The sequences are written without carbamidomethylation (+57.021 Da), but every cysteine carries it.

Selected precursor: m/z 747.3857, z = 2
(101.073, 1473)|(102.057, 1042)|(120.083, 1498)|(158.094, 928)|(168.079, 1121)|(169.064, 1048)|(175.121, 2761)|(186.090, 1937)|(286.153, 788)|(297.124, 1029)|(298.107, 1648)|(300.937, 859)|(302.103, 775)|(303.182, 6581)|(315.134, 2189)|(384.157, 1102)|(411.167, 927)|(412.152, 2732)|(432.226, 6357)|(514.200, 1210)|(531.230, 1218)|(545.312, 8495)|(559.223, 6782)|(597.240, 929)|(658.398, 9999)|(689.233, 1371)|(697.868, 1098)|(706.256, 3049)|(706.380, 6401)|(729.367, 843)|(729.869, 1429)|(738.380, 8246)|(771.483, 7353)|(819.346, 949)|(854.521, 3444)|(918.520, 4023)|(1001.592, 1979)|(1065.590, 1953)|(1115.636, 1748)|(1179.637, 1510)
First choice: QGENFM[Oxidation]ILLEQR
Certainty: 99%
Explained intensity: 84%
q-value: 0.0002
Protein: Small ribosomal subunit protein uS4 (rpsD, A0A1D2KMZ7)
Protein positions: 82-93
Species: Brochothrix thermosphacta
Labelled peaks: 658.398 is y5 | 545.312 is y4 | 738.380 is prec-H2O^2 | 771.483 is y6 | 559.223 is b5-NH3 | 303.182 is y2 | 432.226 is y3 | 918.520 is y7 | 854.521 is y7-CH4SO | 706.256 is b6-NH3 | 175.121 is y1 | 412.152 is b4-NH3 | 315.134 is b3 | 1001.592 is y8-CH4SO | 1065.590 is y8 | 186.090 is b2 | 1115.636 is y9-CH4SO | 298.107 is b3-NH3 | 1179.637 is y9 | 120.083 is immonium F | 101.073 is a1 | 168.079 is b2-H2O | 169.064 is b2-NH3 | 102.057 is immonium E | 297.124 is b3-H2O | 819.346 is b7-NH3 | 158.094 is a2 | 411.167 is b4-H2O | 286.153 is y2-NH3

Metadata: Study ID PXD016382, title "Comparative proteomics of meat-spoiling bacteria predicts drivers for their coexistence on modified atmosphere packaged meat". Sample details: material: bacterial cells; medium: meat simulation medium; time: exponential growth phase. The digesting enzyme was trypsin. The instrument was Q Exactive HF-X, and the fragmentation method was HCD.